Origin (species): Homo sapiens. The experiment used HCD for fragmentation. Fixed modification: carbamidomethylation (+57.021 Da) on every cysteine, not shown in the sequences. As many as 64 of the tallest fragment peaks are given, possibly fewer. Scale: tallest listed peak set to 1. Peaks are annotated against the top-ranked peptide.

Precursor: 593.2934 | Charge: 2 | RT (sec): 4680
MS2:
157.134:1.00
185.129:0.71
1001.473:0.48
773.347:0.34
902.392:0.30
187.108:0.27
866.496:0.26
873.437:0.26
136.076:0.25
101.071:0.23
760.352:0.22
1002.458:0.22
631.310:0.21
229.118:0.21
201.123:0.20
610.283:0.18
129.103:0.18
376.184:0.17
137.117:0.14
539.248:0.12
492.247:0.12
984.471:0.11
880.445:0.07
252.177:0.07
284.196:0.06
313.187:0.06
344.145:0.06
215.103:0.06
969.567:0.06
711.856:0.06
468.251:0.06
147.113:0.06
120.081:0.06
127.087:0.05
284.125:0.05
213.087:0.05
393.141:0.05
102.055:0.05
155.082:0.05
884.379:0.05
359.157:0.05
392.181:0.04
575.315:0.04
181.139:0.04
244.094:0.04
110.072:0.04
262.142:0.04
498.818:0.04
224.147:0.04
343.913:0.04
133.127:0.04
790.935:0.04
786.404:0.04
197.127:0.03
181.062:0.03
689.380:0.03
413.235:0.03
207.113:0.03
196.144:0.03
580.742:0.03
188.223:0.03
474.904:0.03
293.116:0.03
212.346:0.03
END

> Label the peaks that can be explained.
* 102.055 = imm(E)
* 129.103 = y1-H2O
* 136.076 = imm(Y)
* 147.113 = y1
* 157.134 = a2
* 185.129 = b2
* 201.123 = VE-CO internal
* 229.118 = VE internal
* 262.142 = y2
* 284.196 = b3
* 293.116 = EY internal
* 359.157 = y3-NH3
* 376.184 = y3
* 392.181 = VEY internal
* 393.141 = YND internal
* 413.235 = b4
* 539.248 = y4
* 610.283 = y5
* 773.347 = y6
* 884.379 = y7-H2O
* 902.392 = y7

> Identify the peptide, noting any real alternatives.
AIVEYAYNDK (confidence 99%)

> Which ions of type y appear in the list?
y1, y2, y3, y4, y5, y6 and y7.

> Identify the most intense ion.
Identity of m/z 157.134: a2 - the first 2 residues (AI), charge 1+, minus CO.

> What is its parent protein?
Pumilio homolog 3 (PUM3, Q15397), residues 253 to 262.